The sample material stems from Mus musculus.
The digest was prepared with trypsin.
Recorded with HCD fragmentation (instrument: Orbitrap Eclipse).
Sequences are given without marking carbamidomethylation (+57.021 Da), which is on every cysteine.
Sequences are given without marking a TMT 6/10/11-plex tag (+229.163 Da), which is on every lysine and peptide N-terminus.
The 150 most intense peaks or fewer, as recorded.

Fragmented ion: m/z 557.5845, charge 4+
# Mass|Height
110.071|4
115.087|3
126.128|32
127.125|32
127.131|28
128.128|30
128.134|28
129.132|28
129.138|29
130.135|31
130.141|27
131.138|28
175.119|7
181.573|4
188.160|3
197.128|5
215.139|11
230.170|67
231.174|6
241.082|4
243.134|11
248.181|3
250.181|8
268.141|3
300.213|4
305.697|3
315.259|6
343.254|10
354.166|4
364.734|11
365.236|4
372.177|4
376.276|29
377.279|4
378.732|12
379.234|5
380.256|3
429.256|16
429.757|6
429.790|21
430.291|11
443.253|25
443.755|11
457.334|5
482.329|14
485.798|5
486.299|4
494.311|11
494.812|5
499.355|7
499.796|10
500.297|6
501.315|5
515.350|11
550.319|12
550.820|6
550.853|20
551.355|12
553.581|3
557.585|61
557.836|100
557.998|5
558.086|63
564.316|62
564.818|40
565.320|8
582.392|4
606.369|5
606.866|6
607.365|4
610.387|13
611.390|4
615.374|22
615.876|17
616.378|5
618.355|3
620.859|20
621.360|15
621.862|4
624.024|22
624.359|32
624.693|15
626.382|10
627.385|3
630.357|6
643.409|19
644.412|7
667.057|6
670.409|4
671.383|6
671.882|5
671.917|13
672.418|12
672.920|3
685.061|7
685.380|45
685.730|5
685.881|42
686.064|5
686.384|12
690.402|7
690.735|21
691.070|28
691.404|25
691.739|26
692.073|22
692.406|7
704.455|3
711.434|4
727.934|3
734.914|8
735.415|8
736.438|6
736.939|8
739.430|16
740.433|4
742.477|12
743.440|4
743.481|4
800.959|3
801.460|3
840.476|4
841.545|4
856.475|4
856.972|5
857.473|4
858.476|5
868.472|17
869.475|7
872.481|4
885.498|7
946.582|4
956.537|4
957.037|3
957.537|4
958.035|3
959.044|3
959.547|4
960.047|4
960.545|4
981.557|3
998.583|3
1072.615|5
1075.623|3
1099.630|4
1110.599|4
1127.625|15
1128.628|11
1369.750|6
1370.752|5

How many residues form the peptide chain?
14 residues.

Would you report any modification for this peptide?
No.

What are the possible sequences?
IRQEEIEIEVVQRK - 99%

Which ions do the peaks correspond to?
557.836 = parent++++ M+1, 230.170 = intact tag, 558.086 = parent++++ M+2, 564.316 = b7++, 557.585 = parent++++, 685.380 = b9++, 685.881 = b9++ M+1, 564.818 = b7++ M+1, 126.128 = reporter, 127.125 = reporter, 130.135 = reporter, 128.128 = reporter, 376.276 = y1, 129.138 = reporter, 127.131 = reporter, 131.138 = reporter, 129.132 = reporter, 128.134 = reporter, 130.141 = reporter, 443.253 = b5++, 615.374 = y8++, 429.790 = y5++, 550.853 = y7++, 620.859 = b8++, 643.409 = y3-NH3, 868.472 = b5-NH3, 615.876 = y8++ M+1, 739.430 = b4-NH3, 1127.625 = b7, 621.360 = b8++ M+1, 482.329 = b2-NH3, 610.387 = b3-NH3, 671.917 = y9++, 378.732 = b4++, 686.384 = b9++ M+2, 742.477 = y4-NH3, 551.355 = y7++ M+1, 672.418 = y9++ M+1, 515.350 = y2-NH3, 243.134 = EI internal, 430.291 = y5++ M+1, 443.755 = b5++ M+1, 215.139 = EI-CO internal, 1128.628 = b7 M+1, 494.311 = y6++, 343.254 = b1, 499.796 = b6++, 736.939 = y10++ M+1, 250.181 = b2++, 565.320 = b7++ M+2, 734.914 = b10++, 735.415 = b10++ M+1, 499.355 = b2, 869.475 = b5-NH3 M+1, 885.498 = b5, 644.412 = y3-NH3 M+1, 315.259 = a1, 606.866 = y8-NH3++, 736.438 = y10++, 1369.750 = b9, 231.174 = intact tag M+1, 500.297 = b6++ M+1, 1370.752 = b9 M+1, 494.812 = y6++ M+1, 485.798 = y6-NH3++, 606.369 = y8-H2O++, 616.378 = y8++ M+2, 379.234 = b4++ M+1, 856.972 = y12-NH3++ M+1, 377.279 = y1 M+1, 740.433 = b4-NH3 M+1, 611.390 = b3-NH3 M+1, 743.481 = y4-NH3 M+1, 607.365 = y8-NH3++ M+1, 1099.630 = a7, 841.545 = y5-NH3, 1110.599 = b7-NH3, 486.299 = y6-NH3++ M+1, 857.473 = y12-NH3++ M+2, 354.166 = EEI-H2O internal, 372.177 = EEI internal, 856.475 = y12-NH3++, 621.862 = b8++ M+2, 801.460 = y11++ M+1, 981.557 = b6-NH3, 672.920 = y9++ M+2, 380.256 = y4++, 800.959 = y11++, 305.697 = b3-NH3++, 998.583 = b6